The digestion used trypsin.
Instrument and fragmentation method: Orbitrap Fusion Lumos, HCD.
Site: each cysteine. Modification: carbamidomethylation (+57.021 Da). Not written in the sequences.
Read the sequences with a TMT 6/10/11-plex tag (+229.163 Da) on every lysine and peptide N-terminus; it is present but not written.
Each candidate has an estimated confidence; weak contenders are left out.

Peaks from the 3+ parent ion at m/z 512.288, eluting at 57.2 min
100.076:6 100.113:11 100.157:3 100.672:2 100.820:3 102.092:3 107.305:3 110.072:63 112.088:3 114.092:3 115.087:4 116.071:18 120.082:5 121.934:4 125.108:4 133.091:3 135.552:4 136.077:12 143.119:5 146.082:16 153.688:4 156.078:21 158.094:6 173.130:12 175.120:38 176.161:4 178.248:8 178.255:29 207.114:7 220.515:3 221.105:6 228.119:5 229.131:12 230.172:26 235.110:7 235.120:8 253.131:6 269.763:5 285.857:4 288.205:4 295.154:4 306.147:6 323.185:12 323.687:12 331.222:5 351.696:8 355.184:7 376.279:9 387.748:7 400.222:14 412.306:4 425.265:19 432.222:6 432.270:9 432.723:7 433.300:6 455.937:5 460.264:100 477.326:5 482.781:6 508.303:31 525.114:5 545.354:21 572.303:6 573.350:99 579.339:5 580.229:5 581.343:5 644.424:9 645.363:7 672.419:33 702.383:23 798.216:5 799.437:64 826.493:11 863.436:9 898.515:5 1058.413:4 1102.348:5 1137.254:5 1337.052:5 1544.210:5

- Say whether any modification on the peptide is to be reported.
  Yes, namely oxidation on M8.

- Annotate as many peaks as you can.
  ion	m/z
y1 +R	175.12
y2 +L	288.21
y3 +H	425.27
y4 +M[+15.9949]	572.30
y5(2+) +H	355.18
y7 +PG	863.44
y7(2+)	432.22
b1 +T	331.22
b2 +E	460.26
b3 +L	573.35
b4 +V	672.42
b6 +PG	826.49
y1-17	158.09
y4-64	508.30
y5-64	645.36
y5-64(2+)	323.19
y6-64	702.38
y7-64	799.44
y7-64(2+)	400.22
a2	432.27
a3	545.35
a4	644.42
immonium H	110.07
immonium R-17	112.09
intact tag	230.17

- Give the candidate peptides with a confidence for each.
  TELVPGHM[+15.9949]HLR
Conf.: 0.99
Lower-ranked matches: nothing close

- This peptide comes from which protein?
  Dihydroxy-acid dehydratase (ilvD, B8FU95), residues 41 to 51.